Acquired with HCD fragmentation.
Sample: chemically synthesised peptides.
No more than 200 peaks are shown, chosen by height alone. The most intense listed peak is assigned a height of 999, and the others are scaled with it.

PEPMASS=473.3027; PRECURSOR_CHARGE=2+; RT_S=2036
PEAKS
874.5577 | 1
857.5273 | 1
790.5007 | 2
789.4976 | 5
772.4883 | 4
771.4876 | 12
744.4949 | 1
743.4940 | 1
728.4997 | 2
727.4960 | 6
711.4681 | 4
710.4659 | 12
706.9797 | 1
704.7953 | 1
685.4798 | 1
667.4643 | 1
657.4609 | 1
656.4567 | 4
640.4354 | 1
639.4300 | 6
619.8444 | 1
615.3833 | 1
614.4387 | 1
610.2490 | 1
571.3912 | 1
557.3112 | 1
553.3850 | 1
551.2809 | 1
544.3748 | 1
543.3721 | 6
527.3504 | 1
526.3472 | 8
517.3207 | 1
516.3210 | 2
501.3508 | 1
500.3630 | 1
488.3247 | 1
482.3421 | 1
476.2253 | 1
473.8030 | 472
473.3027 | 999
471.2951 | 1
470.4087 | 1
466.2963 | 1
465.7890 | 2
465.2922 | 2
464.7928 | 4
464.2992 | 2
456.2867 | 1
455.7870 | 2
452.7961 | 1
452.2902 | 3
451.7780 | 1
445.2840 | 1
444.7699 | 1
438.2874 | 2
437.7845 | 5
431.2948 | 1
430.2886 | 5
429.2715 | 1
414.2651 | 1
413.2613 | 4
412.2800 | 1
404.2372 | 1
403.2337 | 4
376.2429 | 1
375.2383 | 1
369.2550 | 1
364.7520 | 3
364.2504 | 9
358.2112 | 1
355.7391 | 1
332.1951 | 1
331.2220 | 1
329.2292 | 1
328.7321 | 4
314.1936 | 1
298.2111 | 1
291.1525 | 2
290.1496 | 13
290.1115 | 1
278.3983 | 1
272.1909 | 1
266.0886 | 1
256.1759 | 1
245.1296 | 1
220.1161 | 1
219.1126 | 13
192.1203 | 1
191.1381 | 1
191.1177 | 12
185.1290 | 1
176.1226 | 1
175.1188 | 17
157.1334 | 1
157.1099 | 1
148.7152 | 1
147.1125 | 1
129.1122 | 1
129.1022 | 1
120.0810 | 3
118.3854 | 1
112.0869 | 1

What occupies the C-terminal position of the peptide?
The residue is arginine (R).

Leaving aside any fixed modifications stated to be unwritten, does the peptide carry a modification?
No reportable modification.

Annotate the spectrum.
112.0869 = Imm-R-NH3; 120.0810 = Imm-F; 129.1122 = Imm-R; 157.1099 = y1-H2O; 157.1334 = internal AL-CO; 175.1188 = y1; 176.1226 = y1 isotope; 185.1290 = internal AL; 191.1177 = a2; 192.1203 = a2 isotope; 219.1126 = b2; 220.1161 = b2 isotope; 256.1759 = internal VR; 272.1909 = y4 2+; 290.1496 = b3; 291.1525 = b3 isotope; 298.2111 = internal ALL; 314.1936 = y2-NH3; 328.7321 = y5 2+; 331.2220 = y2; 332.1951 = internal FAL; 355.7391 = y6-NH3 2+; 364.2504 = y6 2+; 364.7520 = y6 2+ isotope; 375.2383 = a4; 376.2429 = a4 isotope; 403.2337 = b4; 404.2372 = b4 isotope; 412.2800 = y3-H2O; 413.2613 = y3-NH3; 414.2651 = y3-NH3 isotope; 429.2715 = y7-NH3 2+; 430.2886 = y3; 431.2948 = y3 isotope; 437.7845 = y7 2+; 438.2874 = y7 2+ isotope; 445.2840 = internal FALL; 464.2992 = p-H2O 2+; 464.7928 = p-NH3 2+; 465.2922 = p-NH3 2+ isotope; 473.3027 = p 2+; 473.8030 = p 2+ isotope; 482.3421 = internal LLVR; 488.3247 = a5; 516.3210 = b5; 517.3207 = b5 isotope; 526.3472 = y4-NH3; 527.3504 = y4-NH3 isotope; 543.3721 = y4; 544.3748 = y4 isotope; 615.3833 = b6; 639.4300 = y5-NH3; 640.4354 = y5-NH3 isotope; 656.4567 = y5; 657.4609 = y5 isotope; 710.4659 = y6-NH3; 711.4681 = y6-NH3 isotope; 727.4960 = y6; 728.4997 = y6 isotope; 743.4940 = a7; 744.4949 = a7 isotope; 771.4876 = b7; 772.4883 = b7 isotope; 857.5273 = y7-NH3; 874.5577 = y7

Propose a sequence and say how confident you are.
AFALLVRR, probability 99%